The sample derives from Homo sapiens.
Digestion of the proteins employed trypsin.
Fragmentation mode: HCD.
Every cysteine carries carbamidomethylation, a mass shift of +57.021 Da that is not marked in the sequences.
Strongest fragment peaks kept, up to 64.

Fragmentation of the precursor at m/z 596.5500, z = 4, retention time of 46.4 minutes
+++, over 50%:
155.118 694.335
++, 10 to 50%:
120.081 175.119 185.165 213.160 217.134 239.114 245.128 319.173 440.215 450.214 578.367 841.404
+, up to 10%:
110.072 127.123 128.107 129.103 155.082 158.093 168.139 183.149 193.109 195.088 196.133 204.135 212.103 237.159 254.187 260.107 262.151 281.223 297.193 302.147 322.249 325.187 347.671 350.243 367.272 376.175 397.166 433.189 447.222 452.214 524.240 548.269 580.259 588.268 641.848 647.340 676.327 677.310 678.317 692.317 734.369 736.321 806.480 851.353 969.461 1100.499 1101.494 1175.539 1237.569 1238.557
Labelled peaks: y1 +R at 175.119 | y2 +S at 262.151 | y3 +G at 319.173 | y4 +M at 450.214 | y6 +PF at 694.335 | y6(2+) at 347.671 | y7 +F at 841.404 | y8 +Q at 969.461 | y9 +M at 1100.499 | y10 +H at 1237.569 | y1-NH3 at 158.093 | y3-NH3 at 302.147 | y4-NH3 at 433.189 | y5-NH3 at 580.259 | y6-H2O at 676.327 | y6-NH3 at 677.310 | b2-H2O at 237.159 | b3-H2O at 350.243 | a1 at 128.107 | internal PG at 155.082 | internal VL-CO at 185.165 | internal PGG at 212.103 | internal VL at 213.160 | internal FP-CO at 217.134 | internal TH at 239.114 | internal FP at 245.128 | internal MQ at 260.107 | internal LPGG at 325.187 | internal HTH at 376.175 | internal HMQ at 397.166 | internal PGGID at 440.215 | Imm-H at 110.072 | Imm-F at 120.081 | y9 M+1 at 1101.494
Proposed peptides:
* [+42.0106]-LVLPGGIDTHTHMQFPFMGSR - probable, 90%
Modified residues: acetylation on the N-terminus
Molecular formula: C107H163N29O29S2
Precursor mass error: +4.0 ppm
Share of listed intensity explained: 70%
Source protein: Dihydropyrimidinase (DPYS, Q14117)
Protein's organism: Homo sapiens
Order taken from the database: L1-T11, P16-F17